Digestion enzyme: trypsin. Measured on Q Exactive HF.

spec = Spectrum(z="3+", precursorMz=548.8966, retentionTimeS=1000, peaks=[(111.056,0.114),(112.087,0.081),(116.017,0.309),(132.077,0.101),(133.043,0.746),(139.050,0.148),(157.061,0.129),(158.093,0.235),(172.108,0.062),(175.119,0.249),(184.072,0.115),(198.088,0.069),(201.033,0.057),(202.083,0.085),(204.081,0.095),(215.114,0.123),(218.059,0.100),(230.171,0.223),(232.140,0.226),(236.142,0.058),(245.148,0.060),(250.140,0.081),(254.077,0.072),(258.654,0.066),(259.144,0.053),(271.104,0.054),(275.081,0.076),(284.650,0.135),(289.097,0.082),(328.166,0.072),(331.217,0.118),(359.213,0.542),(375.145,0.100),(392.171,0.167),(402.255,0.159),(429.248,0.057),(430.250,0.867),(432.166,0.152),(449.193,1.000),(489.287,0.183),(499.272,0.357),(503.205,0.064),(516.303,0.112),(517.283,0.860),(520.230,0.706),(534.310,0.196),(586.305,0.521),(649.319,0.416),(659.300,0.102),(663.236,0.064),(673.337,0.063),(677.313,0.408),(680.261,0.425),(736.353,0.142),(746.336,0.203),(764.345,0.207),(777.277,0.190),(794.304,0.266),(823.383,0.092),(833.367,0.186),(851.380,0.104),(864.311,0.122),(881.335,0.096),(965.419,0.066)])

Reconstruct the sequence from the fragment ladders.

Precursor neutral mass is 1643.668 Da (m/z 548.8966, charge state 3+).

y ions, from the C-terminus, starting at water plus a proton (19.018):
y1 175.119: +156.101 = R
y2 232.140: +57.021 = G
y3 392.171: +160.031 = C(+57.02)
y4 449.193: +57.022 = G
y5 520.230: +71.037 = A
y6 680.261: +160.031 = C(+57.02)
y7 794.304: +114.043 = N
y8 881.335: +87.031 = S
Intact peptide (MH+) less the final y ion: 763.34 = a stretch that the mass alone does not identify

Here is the b series, read from the N-terminus and starting from a proton (1.007):
b1 359.213: +358.206 = E with the terminal +229.16
b2 430.250: +71.037 = A
b3 517.283: +87.033 = S
b4 677.313: +160.030 = C(+57.02)
b5 764.345: +87.032 = S
b6 851.380: +87.035 = S
b7 965.419: +114.039 = N

Record: peptide [TMT6plex]-EASC[Carbamidomethyl]SSNC[Carbamidomethyl]AGC[Carbamidomethyl]GR, matched; mass 1643.665 Da, calculated.

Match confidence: very strong
Ion assignments:
y1	175.12
y2	232.14
y3	392.17
y4	449.19
y5	520.23
y6	680.26
y7	794.30
y8	881.34
b1	359.21
b2	430.25
b3	517.28
b4	677.31
b5	764.35
b6	851.38
b7	965.42
y1-NH3	158.09
y2-NH3	215.11
y3-NH3	375.15
y4-NH3	432.17
y5-NH3	503.21
y6-NH3	663.24
y7-NH3	777.28
y8-NH3	864.31
b3-H2O	499.27
b4-H2O	659.30
b5-H2O	746.34
b6-H2O	833.37
a1	331.22
a2	402.26
a3	489.29
a4	649.32
a5	736.35
a6	823.38
int(SN-H2O)	184.07
int(SN)	202.08
int(GC[Carbamidomethyl])	218.06
int(NC[Carbamidomethyl])	275.08
int(C[Carbamidomethyl]AG)	289.10
imm R-NH3	112.09
imm C(cam)	133.04
tag ion	230.17